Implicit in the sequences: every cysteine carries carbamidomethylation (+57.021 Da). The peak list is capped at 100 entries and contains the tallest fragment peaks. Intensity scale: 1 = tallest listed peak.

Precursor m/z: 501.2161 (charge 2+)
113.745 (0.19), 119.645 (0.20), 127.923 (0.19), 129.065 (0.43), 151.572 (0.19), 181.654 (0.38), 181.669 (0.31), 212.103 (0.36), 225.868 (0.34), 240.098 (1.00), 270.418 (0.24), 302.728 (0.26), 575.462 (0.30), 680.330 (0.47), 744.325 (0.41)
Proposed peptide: EQADTYM(+15.99)K
P(correct): 0.60
Alternative assignments: none close
Matched peaks: b2-H2O at 240.098, y6 at 744.325

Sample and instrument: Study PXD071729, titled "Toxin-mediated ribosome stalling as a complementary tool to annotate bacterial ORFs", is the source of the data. Biological source: Mycobacterium tuberculosis H37Rv. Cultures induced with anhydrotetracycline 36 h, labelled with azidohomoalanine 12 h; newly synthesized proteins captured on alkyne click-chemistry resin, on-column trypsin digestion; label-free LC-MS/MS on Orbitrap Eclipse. Enzyme: trypsin. Instrument for these spectra: Orbitrap Eclipse.